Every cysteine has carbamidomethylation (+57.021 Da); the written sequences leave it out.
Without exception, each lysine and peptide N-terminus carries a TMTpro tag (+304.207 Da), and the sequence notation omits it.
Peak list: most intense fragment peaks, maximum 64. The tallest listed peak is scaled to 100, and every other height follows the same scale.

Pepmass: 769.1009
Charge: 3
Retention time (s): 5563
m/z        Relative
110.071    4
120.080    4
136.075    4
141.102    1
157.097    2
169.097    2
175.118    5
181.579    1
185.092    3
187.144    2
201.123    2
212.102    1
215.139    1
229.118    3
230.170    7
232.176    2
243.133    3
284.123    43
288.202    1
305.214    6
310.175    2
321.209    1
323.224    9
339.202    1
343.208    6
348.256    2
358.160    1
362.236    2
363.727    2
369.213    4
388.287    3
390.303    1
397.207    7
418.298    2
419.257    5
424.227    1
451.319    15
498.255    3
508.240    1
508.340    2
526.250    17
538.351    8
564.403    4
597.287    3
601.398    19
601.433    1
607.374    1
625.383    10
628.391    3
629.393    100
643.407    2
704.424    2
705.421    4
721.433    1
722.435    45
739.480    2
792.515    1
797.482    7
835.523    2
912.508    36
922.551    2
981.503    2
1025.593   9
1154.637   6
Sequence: GGPIPADLEAASSLPSSK - 0.99
Modifications: only the fixed ones | Molecular formula: C89[13C]14H171N21[15N]4O33 | Theoretical neutral mass: 2304.2822 Da | Precursor error: -0.6 ppm | Backbone bonds with an ion: 13 of 17 | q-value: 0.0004 | Taxon: Mus musculus | Observed mass: 2304.281 Da | Order taken from the database: P3-I4, P5-A6, A10-S12
Fragment matches: 141.102 -> internal PA-CO, 157.097 -> internal PS-CO, 169.097 -> internal PA, 185.092 -> internal PS, 201.123 -> internal SL, 215.139 -> internal LE-CO, 229.118 -> internal DL, 243.133 -> internal LE, 284.123 -> internal PAD, 305.214 -> cleaved tag, 358.160 -> internal DLE, 362.236 -> b1, 397.207 -> internal IPAD, 419.257 -> b2, 451.319 -> y1, 526.250 -> internal PADLE, 538.351 -> y2, 597.287 -> internal PADLEA, 601.398 -> a4, 607.374 -> y3-H2O, 625.383 -> y3, 629.393 -> b4, 704.424 -> y4-H2O, 722.435 -> y4, 797.482 -> b6, 835.523 -> y5, 912.508 -> b7, 922.551 -> y6, 1025.593 -> b8, 1154.637 -> b9

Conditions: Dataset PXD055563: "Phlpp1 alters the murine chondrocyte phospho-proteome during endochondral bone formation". Sample from Mus musculus. Sample details: material: chondrocytes; extract: total protein (unenriched); fraction: 03. The digestion used trypsin. Source instrument: Orbitrap Fusion Lumos.